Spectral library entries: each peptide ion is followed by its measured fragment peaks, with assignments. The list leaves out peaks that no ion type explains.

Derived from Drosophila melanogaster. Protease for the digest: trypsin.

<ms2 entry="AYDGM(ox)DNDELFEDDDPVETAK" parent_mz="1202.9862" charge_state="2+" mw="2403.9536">
<Mz>1379.647 1378.637 1265.559 1118.489 874.412 759.391 644.364 498.260 448.243 435.120 430.231 427.220 326.172 320.092 319.199 277.118 235.108 218.151 207.113 205.065 197.130 169.134 147.113 136.076 130.087 129.102 120.081</Mz>
<int>13.3 11.1 36.5 17.6 11.0 16.6 100.0 6.3 28.5 12.1 9.3 4.7 17.3 14.0 19.1 6.3 4.3 12.8 12.1 5.5 9.3 11.9 12.9 13.4 5.7 10.8 3.5</int>
<annotation>"y12 isotope" "y12" "y11" "y10" "y8" "y7" "y6" "internal PVETA" "y4" "internal DGM(ox)D" "y4-H2O" "internal PVET" "internal PVE" "internal DGM(ox)" "y3" "internal FE" "b2" "y2" "a2" "internal GM(ox)" "internal PV" "internal PV-CO" "y1" "imm Y" "y1-NH3" "y1-H2O" "imm F"</annotation>
</ms2>
Confidence: 99%

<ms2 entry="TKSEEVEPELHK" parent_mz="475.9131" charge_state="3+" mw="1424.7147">
<Mz>980.517 734.387 674.336 623.354 575.271 557.255 547.277 509.277 397.259 367.697 346.126 312.180 299.173 284.173 266.163 230.150 147.113 130.086 129.102 110.072</Mz>
<int>14.3 20.1 30.3 98.3 42.6 17.0 12.3 12.2 20.0 20.9 27.9 18.5 66.6 45.7 23.7 20.0 54.4 31.8 100.0 32.3</int>
<annotation>"y8" "y6-H2O" "b6" "y5" "b5" "b5-H2O" "a5" "y4-NH3" "y3" "y6-H2O++" "internal SEE" "y5++" "b3-H2O" "y2" "y2-H2O" "b2" "y1" "y1-NH3" "y1-H2O" "imm H"</annotation>
</ms2>
Confidence: 99%

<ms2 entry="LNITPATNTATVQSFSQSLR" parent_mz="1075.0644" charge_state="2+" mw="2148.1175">
<Mz>1808.938 1707.893 1610.840 1539.806 1438.755 1421.720 1324.710 1223.655 1152.619 1051.569 952.499 935.474 896.464 854.949 854.447 845.935 845.445 824.441 737.406 590.336 442.273 425.245 424.264 375.244 341.223 329.187 311.177 270.149 252.139 228.138 215.142 211.111 200.142 187.147 175.121 169.100 141.104</Mz>
<int>9.4 100.0 10.2 16.6 28.8 4.9 17.3 28.2 30.1 19.3 33.5 6.0 3.8 6.9 5.4 6.0 5.2 18.1 7.1 8.6 12.0 12.0 4.9 4.5 18.3 11.1 4.7 11.5 5.7 75.1 13.5 9.1 7.6 4.0 14.3 5.9 5.4</int>
<annotation>"y17" "y16" "y15" "y14" "y13" "y13-NH3" "y12" "y11" "y10" "y9" "y8" "y8-NH3" "y17-NH3++" "y16++ isotope" "y16++" "y16-NH3++" "y16-H2O++" "y7" "y6" "y5" "b4" "b4-NH3" "b4-H2O" "y3" "b3" "internal NIT" "internal NIT-H2O" "internal TPA" "internal TPA-H2O" "b2" "internal IT" "b2-NH3" "a2" "internal IT-CO" "y1" "internal PA" "internal PA-CO"</annotation>
</ms2>
Confidence: 99%

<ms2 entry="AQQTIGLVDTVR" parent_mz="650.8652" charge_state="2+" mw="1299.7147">
<Mz>1101.625 1084.596 973.574 872.518 759.439 589.338 542.303 375.240 200.104 183.078 175.119</Mz>
<int>45.4 25.3 60.7 44.2 100.0 25.2 18.3 24.5 24.8 18.2 44.6</int>
<annotation>"y10" "y10-NH3" "y9" "y8" "y7" "y5" "b5" "y3" "b2" "b2-NH3" "y1"</annotation>
</ms2>
Confidence: 99%